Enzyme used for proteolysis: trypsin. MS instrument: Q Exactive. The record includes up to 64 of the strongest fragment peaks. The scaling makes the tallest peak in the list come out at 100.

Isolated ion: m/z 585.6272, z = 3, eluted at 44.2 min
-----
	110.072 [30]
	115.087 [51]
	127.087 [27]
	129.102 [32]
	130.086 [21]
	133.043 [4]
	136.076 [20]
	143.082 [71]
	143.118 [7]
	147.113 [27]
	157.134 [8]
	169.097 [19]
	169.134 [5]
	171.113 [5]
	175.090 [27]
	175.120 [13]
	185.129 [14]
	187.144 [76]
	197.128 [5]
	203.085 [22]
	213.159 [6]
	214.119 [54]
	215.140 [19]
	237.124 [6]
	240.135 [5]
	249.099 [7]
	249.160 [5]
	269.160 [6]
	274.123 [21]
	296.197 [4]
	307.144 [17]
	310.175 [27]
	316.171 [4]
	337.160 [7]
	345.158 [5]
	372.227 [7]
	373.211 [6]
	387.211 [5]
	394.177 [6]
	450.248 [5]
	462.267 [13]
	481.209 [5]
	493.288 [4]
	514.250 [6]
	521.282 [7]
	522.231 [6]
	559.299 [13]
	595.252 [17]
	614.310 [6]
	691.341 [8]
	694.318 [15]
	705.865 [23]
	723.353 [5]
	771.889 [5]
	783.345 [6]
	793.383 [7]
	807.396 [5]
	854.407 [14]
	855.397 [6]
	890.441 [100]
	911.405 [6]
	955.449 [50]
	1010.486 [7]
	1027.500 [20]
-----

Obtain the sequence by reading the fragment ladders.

Neutral precursor mass: 1753.860 Da, from m/z 585.6272 at charge 3+.

y ions in order from the C-terminus, measured from water plus a proton (19.018):
y1 147.113: +128.095 = K
y2 307.144: +160.031 = C(+57.02)
y3 394.177: +87.033 = S
y4 481.209: +87.032 = S
y5 595.252: +114.043 = N
y6 694.318: +99.066 = V
y7 793.383: +99.065 = V
y8 890.441: +97.058 = P
y9 1027.500: +137.059 = H
Subtract the last y ion from the whole peptide (MH+): 727.37 = unidentified residues

From a start of one proton (1.007), the b ions read from the N-terminal end:
b2 143.082: +142.075 = a mass that would fit A + A
b3 214.119: +71.037 = A
b4 345.158: +131.039 = M

Between the cleavages of b 345.158 and y 1027.500, by the precursor mass: 383.22 = unidentified residues

Reading, N- to C-terminus: (142.075 Da)AM(383.22 Da)HPVVNSSC[Carbamidomethyl]K (unresolved stretches are given as masses).

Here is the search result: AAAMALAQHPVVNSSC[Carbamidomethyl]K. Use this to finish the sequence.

AA weighs 142.074, for the gap of 142.075.
ALAQ weighs 383.217, for the gap of 383.22.
Its calculated mass is 1753.860 Da, and the precursor gives 1753.860.

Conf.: 99%
Labelled peaks:
890.44: y(8)
143.08: b(2)
214.12: b(3)
115.09: a(2)
129.10: y(1)-H2O
110.07: imm H
175.09: int AM-CO
147.11: y(1)
705.87: y(13)++
203.09: int AM
130.09: y(1)-NH3
274.12: int AAM
1027.50: y(9)
307.14: y(2)
595.25: y(5)
694.32: y(6)
185.13: int AL
157.13: int AL-CO
793.38: y(7)
1010.49: y(9)-NH3
337.16: int AQH
394.18: y(3)
514.25: y(9)++
197.13: int PV
345.16: b(4)
481.21: y(4)
450.25: int LAQH
169.13: int PV-CO
316.17: int MAL
296.20: int PVV
133.04: imm C(cam)